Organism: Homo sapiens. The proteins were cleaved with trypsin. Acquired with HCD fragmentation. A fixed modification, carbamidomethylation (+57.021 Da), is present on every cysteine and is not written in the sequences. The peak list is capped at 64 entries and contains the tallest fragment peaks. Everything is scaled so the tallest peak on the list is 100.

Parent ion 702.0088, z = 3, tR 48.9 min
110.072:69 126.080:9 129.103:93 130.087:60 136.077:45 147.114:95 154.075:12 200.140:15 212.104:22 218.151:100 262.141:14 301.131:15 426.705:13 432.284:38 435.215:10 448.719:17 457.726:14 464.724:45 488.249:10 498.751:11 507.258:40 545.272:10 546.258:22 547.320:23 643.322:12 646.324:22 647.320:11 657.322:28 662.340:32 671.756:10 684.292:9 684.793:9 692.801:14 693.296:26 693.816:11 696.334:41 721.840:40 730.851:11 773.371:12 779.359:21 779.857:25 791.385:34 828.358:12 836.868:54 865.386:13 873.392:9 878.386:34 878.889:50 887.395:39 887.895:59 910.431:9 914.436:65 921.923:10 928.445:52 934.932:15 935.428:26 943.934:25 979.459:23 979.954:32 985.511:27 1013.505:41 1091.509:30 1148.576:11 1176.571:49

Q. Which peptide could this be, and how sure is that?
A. {"RETTGTGPNVYHEN[+0.9840]DTIAK": "near certain, 99%"}

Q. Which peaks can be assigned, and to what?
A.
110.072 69 immonium H
126.080 9 ?
129.103 93 y_1-18
130.087 60 y_1-17
136.077 45 immonium Y
147.114 95 y_1
154.075 12 ?
200.140 15 y_2-18
212.104 22 int. PN
218.151 100 y_2
262.141 14 ?
301.131 15 int. YH
426.705 13 ?
432.284 38 y_4
435.215 10 ?
448.719 17 b_9-18(2+)
457.726 14 b_9(2+)
464.724 45 y_8(2+)
488.249 10 b_4
498.751 11 b_10-17(2+)
507.258 40 b_10(2+)
545.272 10 b_5
546.258 22 y_9(2+)
547.320 23 ?
643.322 12 ?
646.324 22 b_6
647.320 11 ?
657.322 28 b_12(2+)
662.340 32 y_6
671.756 10 ?
684.292 9 ?
684.793 9 ?
692.801 14 ?
693.296 26 ?
693.816 11 ?
696.334 41 p-17(3+)
721.840 40 b_13(2+)
730.851 11 ?
773.371 12 y_7-18
779.359 21 b_14(2+)
779.857 25 b_14(2+)+i
791.385 34 y_7
828.358 12 b_15-17(2+)
836.868 54 b_15(2+)
865.386 13 ?
873.392 9 ?
878.386 34 b_16-18(2+)
878.889 50 b_16-17(2+)
887.395 39 b_16(2+)
887.895 59 b_16(2+)+i
910.431 9 y_8-18
914.436 65 b_9
921.923 10 ?
928.445 52 y_8
934.932 15 b_17-18(2+)
935.428 26 b_17-17(2+)
943.934 25 b_17(2+)
979.459 23 b_18(2+)
979.954 32 b_18(2+)+i
985.511 27 a_10
1013.505 41 b_10
1091.509 30 y_9
1148.576 11 a_11
1176.571 49 b_11

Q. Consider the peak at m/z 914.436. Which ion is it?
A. The peak at m/z 914.436 belongs to b_9, i.e. the first 9 residues (RETTGTGPN), charge 1+.

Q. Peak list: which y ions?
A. y1, y2, y4, y6, y7, y8 and y9.

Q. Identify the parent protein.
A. Vacuolar protein sorting-associated protein 26B (VPS26B, Q4G0F5), residues 212 to 230.

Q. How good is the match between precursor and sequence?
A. m/z (calc) = 702.0029; error = +8.4 ppm.